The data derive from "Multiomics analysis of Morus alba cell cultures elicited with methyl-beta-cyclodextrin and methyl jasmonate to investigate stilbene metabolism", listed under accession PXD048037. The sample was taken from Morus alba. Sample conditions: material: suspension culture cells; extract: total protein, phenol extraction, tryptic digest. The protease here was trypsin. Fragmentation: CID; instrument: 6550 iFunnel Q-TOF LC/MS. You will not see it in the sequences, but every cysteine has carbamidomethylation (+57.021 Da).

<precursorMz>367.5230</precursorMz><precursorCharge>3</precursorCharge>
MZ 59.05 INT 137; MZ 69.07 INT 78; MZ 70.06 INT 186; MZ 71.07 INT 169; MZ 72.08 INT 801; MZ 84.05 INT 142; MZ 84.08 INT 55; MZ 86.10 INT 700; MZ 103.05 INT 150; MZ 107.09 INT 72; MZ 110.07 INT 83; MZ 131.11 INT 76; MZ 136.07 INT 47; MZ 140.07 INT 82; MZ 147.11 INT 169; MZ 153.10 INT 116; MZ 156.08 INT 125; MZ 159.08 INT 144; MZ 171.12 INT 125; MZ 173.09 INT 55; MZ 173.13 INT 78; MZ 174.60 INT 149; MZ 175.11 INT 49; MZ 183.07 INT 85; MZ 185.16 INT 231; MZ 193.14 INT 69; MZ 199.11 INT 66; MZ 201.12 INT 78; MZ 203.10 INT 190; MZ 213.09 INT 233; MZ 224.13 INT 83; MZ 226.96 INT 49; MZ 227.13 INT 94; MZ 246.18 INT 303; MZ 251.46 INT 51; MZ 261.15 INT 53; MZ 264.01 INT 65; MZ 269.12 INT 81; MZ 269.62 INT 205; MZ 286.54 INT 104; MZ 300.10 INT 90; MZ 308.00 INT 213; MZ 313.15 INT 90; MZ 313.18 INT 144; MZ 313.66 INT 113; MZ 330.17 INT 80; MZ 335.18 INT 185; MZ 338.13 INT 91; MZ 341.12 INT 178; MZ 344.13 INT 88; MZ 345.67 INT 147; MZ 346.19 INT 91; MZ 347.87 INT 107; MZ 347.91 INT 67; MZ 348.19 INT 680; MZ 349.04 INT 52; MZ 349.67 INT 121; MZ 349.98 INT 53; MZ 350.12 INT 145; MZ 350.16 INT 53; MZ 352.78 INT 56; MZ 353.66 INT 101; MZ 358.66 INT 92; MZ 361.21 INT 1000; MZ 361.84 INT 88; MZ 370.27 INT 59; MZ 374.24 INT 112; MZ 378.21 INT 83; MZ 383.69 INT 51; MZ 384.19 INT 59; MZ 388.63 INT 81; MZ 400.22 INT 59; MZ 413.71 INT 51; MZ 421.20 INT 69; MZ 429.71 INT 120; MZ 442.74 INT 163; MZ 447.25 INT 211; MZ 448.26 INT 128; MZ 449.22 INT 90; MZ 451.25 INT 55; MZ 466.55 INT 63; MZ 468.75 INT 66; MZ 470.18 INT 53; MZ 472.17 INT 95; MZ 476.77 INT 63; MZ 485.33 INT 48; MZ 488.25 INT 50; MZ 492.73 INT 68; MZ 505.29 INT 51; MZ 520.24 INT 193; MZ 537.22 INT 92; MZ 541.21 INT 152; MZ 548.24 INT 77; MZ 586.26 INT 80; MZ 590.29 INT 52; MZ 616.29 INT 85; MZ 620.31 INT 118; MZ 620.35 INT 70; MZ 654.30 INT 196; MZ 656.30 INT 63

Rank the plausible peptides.
M[+15.9949]GHAGAIVSGGK
Assignment confidence: very likely, 95%

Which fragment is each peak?
147.11 is y1, 348.19 is y4, 174.60 is y4^2+, 447.25 is y5, 224.13 is y5^2+, 470.18 is b5, 541.21 is b6, 654.30 is b7, 449.22 is b10^2+, 330.17 is y4-H2O, 468.75 is y11-NH3^2+, 346.19 is prec-CH4SO^3+, 313.18 is AGAI internal, 72.08 is immonium V, 84.08 is immonium K-NH3, 86.10 is immonium L/I, 110.07 is immonium H